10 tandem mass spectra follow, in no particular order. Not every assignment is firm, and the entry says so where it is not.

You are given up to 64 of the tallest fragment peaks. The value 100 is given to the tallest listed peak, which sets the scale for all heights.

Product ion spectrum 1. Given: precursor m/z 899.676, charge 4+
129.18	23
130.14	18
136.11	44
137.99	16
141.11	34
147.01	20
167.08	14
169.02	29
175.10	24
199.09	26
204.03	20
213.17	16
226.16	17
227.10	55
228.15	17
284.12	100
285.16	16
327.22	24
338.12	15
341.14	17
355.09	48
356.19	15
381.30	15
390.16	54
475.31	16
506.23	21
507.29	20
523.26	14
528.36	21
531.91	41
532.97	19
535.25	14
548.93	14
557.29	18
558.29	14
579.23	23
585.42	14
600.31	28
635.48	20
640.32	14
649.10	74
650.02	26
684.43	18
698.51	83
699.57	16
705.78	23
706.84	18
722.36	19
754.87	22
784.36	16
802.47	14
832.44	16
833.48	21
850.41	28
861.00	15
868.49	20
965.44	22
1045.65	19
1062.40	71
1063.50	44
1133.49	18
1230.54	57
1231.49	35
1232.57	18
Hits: no confident match
Precursor neutral mass: 3594.675 Da

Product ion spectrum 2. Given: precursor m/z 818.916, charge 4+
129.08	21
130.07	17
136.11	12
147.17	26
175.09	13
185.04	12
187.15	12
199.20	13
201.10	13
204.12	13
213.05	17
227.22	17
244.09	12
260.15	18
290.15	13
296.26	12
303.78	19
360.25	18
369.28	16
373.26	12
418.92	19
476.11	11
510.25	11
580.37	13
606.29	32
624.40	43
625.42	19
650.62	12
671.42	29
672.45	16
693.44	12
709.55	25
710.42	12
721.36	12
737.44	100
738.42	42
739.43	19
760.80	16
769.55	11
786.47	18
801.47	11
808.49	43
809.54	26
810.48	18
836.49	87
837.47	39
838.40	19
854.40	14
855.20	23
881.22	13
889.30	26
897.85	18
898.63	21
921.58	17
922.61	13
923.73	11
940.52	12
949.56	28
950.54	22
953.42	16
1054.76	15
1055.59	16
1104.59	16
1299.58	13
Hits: no reliable match
Precursor neutral mass: 3271.635 Da

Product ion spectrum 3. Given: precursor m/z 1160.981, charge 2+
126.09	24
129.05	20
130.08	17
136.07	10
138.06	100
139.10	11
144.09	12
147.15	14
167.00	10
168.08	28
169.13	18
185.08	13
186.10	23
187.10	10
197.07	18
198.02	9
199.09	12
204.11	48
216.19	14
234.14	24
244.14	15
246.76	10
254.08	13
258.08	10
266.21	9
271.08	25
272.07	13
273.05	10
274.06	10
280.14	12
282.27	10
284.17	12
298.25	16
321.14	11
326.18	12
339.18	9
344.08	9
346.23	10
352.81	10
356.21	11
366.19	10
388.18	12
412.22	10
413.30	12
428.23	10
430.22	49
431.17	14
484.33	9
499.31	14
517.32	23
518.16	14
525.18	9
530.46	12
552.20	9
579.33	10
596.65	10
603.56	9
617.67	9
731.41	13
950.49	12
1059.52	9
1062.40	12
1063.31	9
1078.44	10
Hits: no confident match
Precursor neutral mass: 2319.947 Da

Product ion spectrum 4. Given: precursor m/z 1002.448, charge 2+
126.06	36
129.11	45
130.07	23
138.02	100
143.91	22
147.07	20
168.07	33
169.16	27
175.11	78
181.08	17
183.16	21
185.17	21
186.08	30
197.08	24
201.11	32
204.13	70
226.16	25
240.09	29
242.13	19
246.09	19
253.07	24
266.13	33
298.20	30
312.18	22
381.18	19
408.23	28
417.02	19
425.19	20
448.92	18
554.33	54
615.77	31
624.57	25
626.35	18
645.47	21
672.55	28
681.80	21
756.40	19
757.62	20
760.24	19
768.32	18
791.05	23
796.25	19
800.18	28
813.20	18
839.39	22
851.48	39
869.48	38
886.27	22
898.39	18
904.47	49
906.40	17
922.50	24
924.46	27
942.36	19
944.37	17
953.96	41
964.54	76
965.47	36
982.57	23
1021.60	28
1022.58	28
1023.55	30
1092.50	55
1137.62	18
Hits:
1) EVS(ph)MDDHKLSLDELHR, 0.95
Organism: Mus musculus
Precursor neutral mass: 2002.881 Da
Order not shown by the fragments: E1-D5, H7-K8, S10-D12
Peak identities: 175.11: y1, 554.33: y4, 953.96: prec-H3PO4++, 869.48: y7, 201.11: a2, 298.20: b3-H3PO4, 408.23: y3-NH3, 924.46: b8-H3PO4, 624.57: y10++, 982.57: y8, 312.18: y2, 681.80: y11++, 425.19: y3, 796.25: b7-H3PO4

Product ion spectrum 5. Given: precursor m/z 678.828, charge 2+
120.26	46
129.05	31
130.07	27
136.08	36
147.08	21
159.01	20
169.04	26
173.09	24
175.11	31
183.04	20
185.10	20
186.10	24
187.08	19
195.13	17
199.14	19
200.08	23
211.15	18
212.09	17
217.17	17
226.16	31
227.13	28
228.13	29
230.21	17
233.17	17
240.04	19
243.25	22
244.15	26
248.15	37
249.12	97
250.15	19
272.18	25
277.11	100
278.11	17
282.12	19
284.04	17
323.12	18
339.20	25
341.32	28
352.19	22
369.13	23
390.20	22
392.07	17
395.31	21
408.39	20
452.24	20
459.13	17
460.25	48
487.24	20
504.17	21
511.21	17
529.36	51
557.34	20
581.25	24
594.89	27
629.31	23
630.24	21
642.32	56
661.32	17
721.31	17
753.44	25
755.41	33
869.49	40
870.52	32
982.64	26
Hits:
1) FEINLIS(ph)PDTK, 0.99
Organism: Mus musculus
Precursor neutral mass: 1355.641 Da
Order not shown by the fragments: F1-E2, L5-S7, P8-D9
Peak identities: 277.11: b2, 249.12: a2, 642.32: y6-H3PO4, 529.36: y5-H3PO4, 460.25: y4, 869.49: y8-H3PO4, 248.15: y2, 755.41: y7-H3PO4, 129.05: y1-H2O, 982.64: y9-H3PO4, 390.20: b3, 147.08: y1, 504.17: b4, 487.24: b4-NH3, 230.21: y2-H2O

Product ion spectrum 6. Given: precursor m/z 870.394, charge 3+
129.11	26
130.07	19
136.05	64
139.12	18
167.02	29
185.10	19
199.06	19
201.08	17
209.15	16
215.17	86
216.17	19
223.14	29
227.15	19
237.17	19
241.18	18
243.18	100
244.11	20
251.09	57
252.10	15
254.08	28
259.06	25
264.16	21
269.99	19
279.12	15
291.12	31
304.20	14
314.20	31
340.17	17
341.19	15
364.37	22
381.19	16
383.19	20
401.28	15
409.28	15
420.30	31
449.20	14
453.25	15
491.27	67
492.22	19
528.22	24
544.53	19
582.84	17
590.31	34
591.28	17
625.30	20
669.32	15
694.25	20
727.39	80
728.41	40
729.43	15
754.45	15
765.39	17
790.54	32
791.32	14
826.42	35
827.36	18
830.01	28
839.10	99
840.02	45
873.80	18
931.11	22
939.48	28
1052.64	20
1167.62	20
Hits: unknown
Precursor neutral mass: 2608.160 Da

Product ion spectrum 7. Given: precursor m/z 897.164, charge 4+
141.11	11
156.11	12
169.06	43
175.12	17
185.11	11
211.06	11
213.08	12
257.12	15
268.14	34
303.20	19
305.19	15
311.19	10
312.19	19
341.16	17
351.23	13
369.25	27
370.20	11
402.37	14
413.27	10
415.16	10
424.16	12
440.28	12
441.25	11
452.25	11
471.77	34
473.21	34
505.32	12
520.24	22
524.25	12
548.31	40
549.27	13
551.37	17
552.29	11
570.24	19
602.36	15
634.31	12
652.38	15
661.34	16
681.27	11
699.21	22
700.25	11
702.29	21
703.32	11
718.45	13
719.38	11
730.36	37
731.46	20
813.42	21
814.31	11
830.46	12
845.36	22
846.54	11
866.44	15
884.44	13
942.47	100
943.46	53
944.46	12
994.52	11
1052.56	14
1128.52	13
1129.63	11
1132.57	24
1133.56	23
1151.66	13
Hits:
1) GPSPLVTMTPAVPAVT(ph)PVDEESSDGEPDQEAVQR, 0.30
2) GPSPLVTMTPAVPAVTPVDEES(ph)SDGEPDQEAVQR, 0.25
3) GPSPLVTMTPAVPAVTPVDEESS(ph)DGEPDQEAVQR, 0.25
4) GPSPLVTMT(ph)PAVPAVTPVDEESSDGEPDQEAVQR, 0.05
Too few site-determining ions to place the modification firmly.
Organism: Mus musculus
Precursor neutral mass: 3584.627 Da
Peak identities for the leading candidate: 942.47: y8, 943.46: y8 13C, 730.36: y6, 473.21: y4, 471.77: y8++, 845.36: y7, 731.46: y6 13C, 303.20: y2, 551.37: b6, 175.12: y1, 602.36: y5, 652.38: b7, 866.44: b9-H2O, 1052.56: b11, 402.37: y3, 884.44: b9, 1151.66: b12, 1128.52: y10, 634.31: b7-H2O, 846.54: y7 13C, 1129.63: y10 13C, 452.25: b5, 311.19: a4

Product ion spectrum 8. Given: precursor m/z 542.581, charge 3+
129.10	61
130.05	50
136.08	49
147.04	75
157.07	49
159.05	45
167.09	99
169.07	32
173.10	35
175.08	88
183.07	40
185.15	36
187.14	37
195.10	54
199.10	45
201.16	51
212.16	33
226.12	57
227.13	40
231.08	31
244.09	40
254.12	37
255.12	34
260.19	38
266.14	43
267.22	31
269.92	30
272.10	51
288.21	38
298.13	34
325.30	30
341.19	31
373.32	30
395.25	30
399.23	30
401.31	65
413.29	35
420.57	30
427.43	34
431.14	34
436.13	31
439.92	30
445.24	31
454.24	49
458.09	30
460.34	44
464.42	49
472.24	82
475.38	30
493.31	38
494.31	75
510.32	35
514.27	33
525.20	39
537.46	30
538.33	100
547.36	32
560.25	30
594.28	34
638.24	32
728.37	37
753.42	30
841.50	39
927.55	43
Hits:
1) SS(ph)PAEFSSSQHLLR, 0.80
2) S(ph)SPAEFSSSQHLLR, 0.15
Too few site-determining ions to place the modification firmly.
Organism: Mus musculus
Precursor neutral mass: 1624.721 Da
Peak identities for the leading candidate: 538.33: y4, 175.08: y1, 401.31: y3, 464.42: y8++, 157.07: b2-H3PO4 or y1-H2O, 454.24: b5-H3PO4, 927.55: y8, 288.21: y2, 510.32: prec-H3PO4+++, 753.42: y6, 537.46: y9++, 325.30: b4-H3PO4, 420.57: y7++

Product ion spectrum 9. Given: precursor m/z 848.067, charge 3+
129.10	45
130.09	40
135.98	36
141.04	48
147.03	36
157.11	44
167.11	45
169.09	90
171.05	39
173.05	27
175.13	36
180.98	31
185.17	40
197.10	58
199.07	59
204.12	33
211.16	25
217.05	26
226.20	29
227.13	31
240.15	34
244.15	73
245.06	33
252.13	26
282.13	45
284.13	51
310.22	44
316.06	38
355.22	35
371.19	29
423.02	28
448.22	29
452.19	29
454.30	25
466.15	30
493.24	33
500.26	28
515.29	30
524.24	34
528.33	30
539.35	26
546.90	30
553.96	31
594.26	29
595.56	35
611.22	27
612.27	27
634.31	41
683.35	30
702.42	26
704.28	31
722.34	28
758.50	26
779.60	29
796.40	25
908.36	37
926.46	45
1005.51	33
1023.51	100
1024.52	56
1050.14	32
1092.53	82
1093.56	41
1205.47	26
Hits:
1) AGGGPGSQALAGDSLIPS(ph)PSLEESHK, 0.85
2) AGGGPGSQALAGDSLIPSPS(ph)LEESHK, 0.10
Too few site-determining ions to place the modification firmly.
Organism: Mus musculus
Precursor neutral mass: 2541.179 Da
Order not shown by the fragments: A1-G2, G3-Q8, A11-S18, P19-E22
Peak identities for the leading candidate: 1092.53: y10-H3PO4, 284.13: y2, 926.46: y8, 129.10: b2, 1093.56: y10-H3PO4 13C, 147.03: y1, 683.35: b9, 371.19: y3, 594.26: b8-H2O, 500.26: y4, 612.27: b8, 611.22: y5-H2O or b15-H2O++, 1205.47: y11-H3PO4, 796.40: b10

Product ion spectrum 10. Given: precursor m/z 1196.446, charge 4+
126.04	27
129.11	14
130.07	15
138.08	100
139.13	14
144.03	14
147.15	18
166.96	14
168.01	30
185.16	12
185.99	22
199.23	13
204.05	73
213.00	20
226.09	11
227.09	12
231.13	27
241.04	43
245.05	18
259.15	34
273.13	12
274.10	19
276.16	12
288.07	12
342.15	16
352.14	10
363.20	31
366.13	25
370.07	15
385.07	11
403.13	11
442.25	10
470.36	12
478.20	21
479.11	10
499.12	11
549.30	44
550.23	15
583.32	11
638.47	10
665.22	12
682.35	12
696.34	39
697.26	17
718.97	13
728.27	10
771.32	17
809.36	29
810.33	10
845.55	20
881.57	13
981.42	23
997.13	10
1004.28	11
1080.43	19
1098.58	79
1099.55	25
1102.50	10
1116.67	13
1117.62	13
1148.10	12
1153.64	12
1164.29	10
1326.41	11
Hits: unknown
Precursor neutral mass: 4781.755 Da

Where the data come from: Organism of origin: Mus musculus. Acquired on Orbitrap Fusion Lumos. Fragment tolerance: 0.5 m/z.